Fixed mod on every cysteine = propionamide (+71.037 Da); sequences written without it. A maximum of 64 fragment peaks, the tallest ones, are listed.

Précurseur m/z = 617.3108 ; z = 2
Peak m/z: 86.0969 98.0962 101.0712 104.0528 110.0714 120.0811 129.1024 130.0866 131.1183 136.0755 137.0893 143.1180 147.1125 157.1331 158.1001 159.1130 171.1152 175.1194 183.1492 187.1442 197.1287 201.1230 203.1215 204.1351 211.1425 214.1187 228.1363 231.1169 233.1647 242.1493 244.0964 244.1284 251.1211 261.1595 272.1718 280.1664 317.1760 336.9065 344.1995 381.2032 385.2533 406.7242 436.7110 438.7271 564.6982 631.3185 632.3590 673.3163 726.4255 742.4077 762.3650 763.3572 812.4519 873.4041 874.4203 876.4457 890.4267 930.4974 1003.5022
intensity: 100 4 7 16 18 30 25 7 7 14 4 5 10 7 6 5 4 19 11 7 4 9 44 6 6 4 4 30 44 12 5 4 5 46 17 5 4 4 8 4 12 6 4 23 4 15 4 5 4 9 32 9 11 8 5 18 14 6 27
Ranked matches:
1. MVLQMMDIPR: 99%
Chemical formula: C52H92N14O14S3 | Mass error: -0.7 ppm | Protein: Lipid droplet-associated hydrolase (LDAH, A0AAA9SI10) | Residues: 251-260 | Stretches of unproven order: M1-V2, M6-D7
Peak assignments: 86.0969 = imm L/I, 101.0712 = imm Q, 104.0528 = imm M, 175.1194 = y1, 183.1492 = int(IP-CO), 203.1215 = a2, 211.1425 = int(IP), 231.1169 = b2, 242.1493 = int(LQ), 272.1718 = y2, 344.1995 = b3, 385.2533 = y3, 436.7110 = y7-H2O^2, 631.3185 = y5, 762.3650 = y6, 873.4041 = y7-NH3, 890.4267 = y7, 1003.5022 = y8

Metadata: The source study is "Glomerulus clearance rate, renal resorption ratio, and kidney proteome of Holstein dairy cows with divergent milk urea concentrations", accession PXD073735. The biological source of the sample is Bos taurus. Digestion enzyme: trypsin. Instrument | Q Exactive HF.